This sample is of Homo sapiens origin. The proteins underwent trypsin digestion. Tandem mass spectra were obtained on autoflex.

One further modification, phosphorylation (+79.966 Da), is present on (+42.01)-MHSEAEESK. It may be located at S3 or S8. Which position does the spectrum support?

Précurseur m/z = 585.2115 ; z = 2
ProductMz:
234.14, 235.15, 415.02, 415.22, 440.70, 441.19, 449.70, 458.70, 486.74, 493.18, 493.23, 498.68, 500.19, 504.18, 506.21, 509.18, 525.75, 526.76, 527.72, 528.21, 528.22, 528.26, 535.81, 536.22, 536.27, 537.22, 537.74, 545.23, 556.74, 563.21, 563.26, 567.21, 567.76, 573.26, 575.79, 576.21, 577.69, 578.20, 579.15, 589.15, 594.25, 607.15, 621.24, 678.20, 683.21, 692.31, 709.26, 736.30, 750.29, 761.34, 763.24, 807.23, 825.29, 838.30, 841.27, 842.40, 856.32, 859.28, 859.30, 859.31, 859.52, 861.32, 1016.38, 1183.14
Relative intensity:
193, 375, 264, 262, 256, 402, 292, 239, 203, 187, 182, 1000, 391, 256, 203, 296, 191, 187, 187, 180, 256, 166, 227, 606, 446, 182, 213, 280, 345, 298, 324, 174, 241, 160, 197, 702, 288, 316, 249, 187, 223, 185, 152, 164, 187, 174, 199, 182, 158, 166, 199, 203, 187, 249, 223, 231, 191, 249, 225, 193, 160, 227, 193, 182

The location is S3: (+42.01)-MHS(+79.97)EAEESK. S3, not S8, is consistent with y5 at 563.26, b4 at 607.15 and b6 at 807.23.

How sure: confident, 99%
Labelled peaks: 449.70 -> y8-H3PO4++, 498.68 -> y8++, 509.18 -> b4-H3PO4, 536.22 -> precursor-H3PO4++, 563.26 -> y5, 576.21 -> precursor-H2O++, 589.15 -> b4-H2O, 607.15 -> b4, 678.20 -> b5, 692.31 -> y6, 709.26 -> b6-H3PO4, 761.34 -> y7-H3PO4, 807.23 -> b6, 838.30 -> b7-H3PO4, 859.31 -> y7